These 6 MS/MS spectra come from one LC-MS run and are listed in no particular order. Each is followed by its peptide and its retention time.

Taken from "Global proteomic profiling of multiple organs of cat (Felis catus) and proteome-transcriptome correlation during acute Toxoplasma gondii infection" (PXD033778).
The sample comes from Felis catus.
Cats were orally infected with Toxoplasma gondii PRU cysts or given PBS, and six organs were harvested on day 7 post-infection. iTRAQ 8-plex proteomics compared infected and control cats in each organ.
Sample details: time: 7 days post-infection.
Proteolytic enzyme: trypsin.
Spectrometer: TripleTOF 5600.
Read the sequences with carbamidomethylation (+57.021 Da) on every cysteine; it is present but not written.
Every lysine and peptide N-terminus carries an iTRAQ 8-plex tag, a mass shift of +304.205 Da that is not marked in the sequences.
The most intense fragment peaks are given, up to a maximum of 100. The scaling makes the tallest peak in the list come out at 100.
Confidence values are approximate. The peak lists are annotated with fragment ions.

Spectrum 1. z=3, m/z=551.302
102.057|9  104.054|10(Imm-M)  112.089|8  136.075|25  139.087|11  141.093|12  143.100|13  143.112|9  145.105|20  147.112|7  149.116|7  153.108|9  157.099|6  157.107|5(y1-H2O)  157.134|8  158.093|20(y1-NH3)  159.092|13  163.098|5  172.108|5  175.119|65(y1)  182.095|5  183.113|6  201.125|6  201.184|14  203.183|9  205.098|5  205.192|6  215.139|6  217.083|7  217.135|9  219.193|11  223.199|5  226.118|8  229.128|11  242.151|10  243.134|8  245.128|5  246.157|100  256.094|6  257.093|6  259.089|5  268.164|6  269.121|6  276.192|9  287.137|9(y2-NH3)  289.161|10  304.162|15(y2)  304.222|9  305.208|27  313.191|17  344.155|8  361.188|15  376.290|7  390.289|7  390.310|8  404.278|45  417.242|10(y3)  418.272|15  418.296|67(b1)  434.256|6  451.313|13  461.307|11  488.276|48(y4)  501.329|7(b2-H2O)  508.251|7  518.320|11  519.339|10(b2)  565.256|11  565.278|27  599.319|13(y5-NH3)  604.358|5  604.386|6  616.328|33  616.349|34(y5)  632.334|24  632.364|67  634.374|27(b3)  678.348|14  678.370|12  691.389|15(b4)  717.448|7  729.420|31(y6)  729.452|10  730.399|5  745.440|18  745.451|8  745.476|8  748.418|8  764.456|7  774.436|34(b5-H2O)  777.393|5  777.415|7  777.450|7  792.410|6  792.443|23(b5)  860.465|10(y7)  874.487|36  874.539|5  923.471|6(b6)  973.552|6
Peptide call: ITDGTMLQAIER (99%)
Eluted at 37.2 min

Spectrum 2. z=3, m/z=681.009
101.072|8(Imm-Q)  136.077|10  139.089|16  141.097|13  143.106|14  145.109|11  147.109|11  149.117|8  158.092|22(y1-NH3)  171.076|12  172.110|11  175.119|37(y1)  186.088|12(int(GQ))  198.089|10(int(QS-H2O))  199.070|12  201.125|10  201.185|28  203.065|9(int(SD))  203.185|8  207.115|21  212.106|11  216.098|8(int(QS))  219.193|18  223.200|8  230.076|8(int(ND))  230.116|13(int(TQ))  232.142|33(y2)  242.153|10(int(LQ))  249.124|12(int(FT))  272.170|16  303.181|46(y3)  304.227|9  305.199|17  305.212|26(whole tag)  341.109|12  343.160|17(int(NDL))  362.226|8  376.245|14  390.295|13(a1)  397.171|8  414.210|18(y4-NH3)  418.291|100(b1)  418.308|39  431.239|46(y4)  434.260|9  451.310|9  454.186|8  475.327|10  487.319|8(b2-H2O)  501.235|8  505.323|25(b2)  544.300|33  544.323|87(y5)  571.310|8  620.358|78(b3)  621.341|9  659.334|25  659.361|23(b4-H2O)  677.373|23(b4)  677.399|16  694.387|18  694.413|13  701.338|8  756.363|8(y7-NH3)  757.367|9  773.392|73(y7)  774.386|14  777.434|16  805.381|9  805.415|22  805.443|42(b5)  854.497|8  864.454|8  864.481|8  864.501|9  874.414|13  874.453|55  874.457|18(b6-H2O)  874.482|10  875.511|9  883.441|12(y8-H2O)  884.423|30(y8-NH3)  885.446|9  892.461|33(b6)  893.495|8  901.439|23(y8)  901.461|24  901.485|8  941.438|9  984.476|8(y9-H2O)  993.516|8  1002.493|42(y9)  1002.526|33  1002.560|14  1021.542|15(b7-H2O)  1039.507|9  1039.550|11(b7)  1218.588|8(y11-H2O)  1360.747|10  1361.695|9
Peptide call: LSDGQSFTQNDLQAGR (99%)
Eluted at 27.4 min

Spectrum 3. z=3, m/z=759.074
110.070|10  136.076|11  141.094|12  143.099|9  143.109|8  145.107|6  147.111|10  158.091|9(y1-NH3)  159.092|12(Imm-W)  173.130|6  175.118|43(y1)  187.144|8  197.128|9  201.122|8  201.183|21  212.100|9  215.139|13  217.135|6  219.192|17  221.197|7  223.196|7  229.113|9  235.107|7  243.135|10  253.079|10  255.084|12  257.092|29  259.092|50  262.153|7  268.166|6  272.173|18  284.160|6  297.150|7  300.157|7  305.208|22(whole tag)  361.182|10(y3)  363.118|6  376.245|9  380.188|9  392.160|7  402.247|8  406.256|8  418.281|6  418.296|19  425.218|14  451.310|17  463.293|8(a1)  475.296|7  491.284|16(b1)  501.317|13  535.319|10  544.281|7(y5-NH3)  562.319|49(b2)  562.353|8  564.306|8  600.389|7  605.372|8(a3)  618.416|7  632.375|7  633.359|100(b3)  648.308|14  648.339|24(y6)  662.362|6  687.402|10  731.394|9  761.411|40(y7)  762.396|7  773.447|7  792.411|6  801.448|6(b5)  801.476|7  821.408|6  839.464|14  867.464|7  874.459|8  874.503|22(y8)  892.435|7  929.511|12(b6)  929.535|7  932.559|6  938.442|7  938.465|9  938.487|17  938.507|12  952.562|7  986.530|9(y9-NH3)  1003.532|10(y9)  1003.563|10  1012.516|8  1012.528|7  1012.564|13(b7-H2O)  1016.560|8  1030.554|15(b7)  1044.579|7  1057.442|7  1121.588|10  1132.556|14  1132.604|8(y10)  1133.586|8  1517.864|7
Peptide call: WAAPAQTLEEIISTVGER (99%)
Eluted at 53.6 min

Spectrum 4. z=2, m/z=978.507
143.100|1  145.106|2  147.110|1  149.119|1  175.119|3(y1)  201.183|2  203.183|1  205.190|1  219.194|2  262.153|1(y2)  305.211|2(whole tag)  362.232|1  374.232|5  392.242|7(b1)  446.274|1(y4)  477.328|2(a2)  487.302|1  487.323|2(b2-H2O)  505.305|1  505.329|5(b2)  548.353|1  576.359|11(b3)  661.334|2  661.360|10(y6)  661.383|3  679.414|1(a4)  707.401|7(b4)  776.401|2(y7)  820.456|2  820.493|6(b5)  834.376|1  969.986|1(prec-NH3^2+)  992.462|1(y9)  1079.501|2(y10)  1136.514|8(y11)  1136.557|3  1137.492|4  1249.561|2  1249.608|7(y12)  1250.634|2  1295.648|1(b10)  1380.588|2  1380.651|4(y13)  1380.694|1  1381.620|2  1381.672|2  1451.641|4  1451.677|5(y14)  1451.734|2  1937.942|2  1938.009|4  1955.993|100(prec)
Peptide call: SLAMLGSSEDNTALSR (90%)
Eluted at 31.6 min

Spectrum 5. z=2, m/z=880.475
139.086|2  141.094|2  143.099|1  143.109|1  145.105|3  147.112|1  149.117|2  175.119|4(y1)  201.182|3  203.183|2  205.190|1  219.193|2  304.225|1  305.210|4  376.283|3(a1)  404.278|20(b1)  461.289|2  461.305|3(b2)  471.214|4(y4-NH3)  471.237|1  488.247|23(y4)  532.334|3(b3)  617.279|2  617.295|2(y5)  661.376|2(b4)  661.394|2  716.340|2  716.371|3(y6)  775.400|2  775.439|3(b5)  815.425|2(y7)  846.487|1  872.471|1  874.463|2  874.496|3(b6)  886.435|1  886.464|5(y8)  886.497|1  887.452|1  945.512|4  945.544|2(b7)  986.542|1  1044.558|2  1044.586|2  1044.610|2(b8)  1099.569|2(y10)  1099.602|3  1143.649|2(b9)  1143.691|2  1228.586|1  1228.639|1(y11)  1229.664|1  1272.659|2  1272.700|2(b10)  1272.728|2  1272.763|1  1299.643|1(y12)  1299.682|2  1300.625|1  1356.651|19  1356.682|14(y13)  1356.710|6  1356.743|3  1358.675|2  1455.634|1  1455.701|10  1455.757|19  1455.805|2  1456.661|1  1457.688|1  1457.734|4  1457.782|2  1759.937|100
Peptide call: VGAENVAVVEPSER (99%)
Eluted at 24.1 min

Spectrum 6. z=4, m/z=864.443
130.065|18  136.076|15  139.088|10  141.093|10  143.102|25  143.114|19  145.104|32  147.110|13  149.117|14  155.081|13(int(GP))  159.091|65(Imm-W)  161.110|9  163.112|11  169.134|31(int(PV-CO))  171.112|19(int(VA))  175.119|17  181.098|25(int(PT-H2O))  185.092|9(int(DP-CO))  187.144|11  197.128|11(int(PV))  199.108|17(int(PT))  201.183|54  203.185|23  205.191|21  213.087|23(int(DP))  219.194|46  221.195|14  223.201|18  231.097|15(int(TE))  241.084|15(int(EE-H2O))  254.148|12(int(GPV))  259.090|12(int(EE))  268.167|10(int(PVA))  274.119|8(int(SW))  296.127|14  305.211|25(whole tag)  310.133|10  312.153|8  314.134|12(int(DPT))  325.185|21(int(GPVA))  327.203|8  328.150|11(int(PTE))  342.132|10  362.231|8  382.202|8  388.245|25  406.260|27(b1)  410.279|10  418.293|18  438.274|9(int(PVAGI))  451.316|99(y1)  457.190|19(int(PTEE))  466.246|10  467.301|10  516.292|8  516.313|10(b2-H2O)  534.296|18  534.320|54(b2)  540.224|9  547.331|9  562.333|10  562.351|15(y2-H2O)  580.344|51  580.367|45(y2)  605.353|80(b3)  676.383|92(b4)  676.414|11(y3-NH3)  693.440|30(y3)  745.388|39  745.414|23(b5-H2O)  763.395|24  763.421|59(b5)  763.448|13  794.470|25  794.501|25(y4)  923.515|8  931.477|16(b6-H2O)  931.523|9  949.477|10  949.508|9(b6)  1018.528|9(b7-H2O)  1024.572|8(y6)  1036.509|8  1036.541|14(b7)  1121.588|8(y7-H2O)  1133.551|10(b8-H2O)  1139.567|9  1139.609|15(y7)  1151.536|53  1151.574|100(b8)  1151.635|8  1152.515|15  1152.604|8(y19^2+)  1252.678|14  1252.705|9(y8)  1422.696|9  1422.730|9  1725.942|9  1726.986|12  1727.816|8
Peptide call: TQAASWSDPTEETGPVAGILDTETLEK (99%)
Eluted at 44.5 min